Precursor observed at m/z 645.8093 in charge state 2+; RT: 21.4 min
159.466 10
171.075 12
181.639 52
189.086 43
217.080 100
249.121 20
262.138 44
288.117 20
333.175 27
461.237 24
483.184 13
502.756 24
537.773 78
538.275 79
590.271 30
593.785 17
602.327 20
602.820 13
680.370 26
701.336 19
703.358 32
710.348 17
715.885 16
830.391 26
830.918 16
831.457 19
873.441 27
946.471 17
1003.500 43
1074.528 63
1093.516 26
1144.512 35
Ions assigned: y2 = 262.138, y3 = 333.175, y4 = 461.237, y5 = 590.271, y6 = 703.358, y7 = 831.457, y8 = 946.471, y9 = 1003.500, y10 = 1074.528, y10++ = 537.773, b2 = 217.080, b3 = 288.117, b7 = 701.336, b8 = 830.391, b11 = 1144.512, y11-NH3++ = 593.785, a2 = 189.086, y10++ M+1 = 538.275
Putative peptide: SEAGDKLEQADK, 0.99
Elemental formula: C52H87N15O23
Precursor error: -4.6 ppm
Share of listed intensity explained: 71%
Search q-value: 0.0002
Precursor neutral mass: 1289.604 Da

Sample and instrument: The sample under study is from Saccharomyces cerevisiae. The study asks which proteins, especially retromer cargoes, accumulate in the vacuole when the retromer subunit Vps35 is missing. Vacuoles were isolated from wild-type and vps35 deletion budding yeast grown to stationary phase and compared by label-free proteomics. Sample conditions: strain: BY4741; material: isolated vacuoles; genotype: vps35 deletion; time: stationary phase. Proteolysis: trypsin. Acquisition details: instrument Orbitrap Eclipse, fragmentation HCD.